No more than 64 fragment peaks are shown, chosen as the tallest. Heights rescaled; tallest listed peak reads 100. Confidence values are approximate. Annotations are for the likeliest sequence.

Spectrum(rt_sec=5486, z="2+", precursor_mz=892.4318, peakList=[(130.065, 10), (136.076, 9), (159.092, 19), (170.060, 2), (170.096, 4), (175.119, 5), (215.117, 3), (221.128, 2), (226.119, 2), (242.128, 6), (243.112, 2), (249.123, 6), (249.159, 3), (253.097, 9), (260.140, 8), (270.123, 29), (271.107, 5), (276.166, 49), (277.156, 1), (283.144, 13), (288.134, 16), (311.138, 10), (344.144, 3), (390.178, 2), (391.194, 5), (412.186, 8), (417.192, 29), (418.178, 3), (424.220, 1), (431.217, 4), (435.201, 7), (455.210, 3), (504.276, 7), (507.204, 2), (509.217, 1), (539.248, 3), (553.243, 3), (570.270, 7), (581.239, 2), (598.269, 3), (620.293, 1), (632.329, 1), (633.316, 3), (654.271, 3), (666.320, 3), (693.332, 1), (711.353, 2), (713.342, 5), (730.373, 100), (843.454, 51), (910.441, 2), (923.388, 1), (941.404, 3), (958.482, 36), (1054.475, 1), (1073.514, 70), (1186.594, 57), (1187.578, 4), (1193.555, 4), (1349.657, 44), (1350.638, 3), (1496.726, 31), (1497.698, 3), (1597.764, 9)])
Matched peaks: 175.119 is y1 +R, 276.166 is y2 +T, 391.194 is y3 +D, 504.276 is y4 +L, 633.316 is y5 +E, 730.373 is y6 +P, 843.454 is y7 +I, 958.482 is y8 +D, 1073.514 is y9 +D, 1186.594 is y10 +L, 1349.657 is y11 +Y, 1496.726 is y12 +F, 1597.764 is y13 +T, 288.134 is b2 +WT, 435.201 is b3 +F, 598.269 is b4 +Y, 711.353 is b5 +L, 941.404 is b7 +DD, 713.342 is y6-NH3, 666.320 is y11-H2O^2, 270.123 is b2-H2O, 417.192 is b3-H2O, 693.332 is b5-H2O, 923.388 is b7-H2O, 260.140 is a2, 570.270 is a4, 221.128 is internal TF-CO, 249.123 is internal TF, 249.159 is internal YL-CO, 277.156 is internal YL, 283.144 is internal FY-CO, 311.138 is internal FY, 344.144 is internal LDD, 412.186 is internal TFY, 424.220 is internal FYL, 455.210 is internal DIPE, 539.248 is internal FYLD, 136.076 is imm. Y, 159.092 is imm. W
Putative peptide: WTFYLDDIPELDTR, 0.99
Intensity explained: 89%; Bond coverage: 13 of 13; Protein match: Phenol 2-monooxygenase (SMACR_00407, A0A8S8ZWK0); Residues whose order the peaks leave open: none

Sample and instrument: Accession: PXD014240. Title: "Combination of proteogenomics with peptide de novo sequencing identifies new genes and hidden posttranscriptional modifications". Species: Sordaria macrospora. Conditions of this sample: strain: R19027 (wild type); genotype: wild type; genome: PRJNA391581; material: mycelium; time: 7 days; medium: BMM liquid medium; method: trypsin digestion, pH 8. Peptides were generated by digestion with trypsin.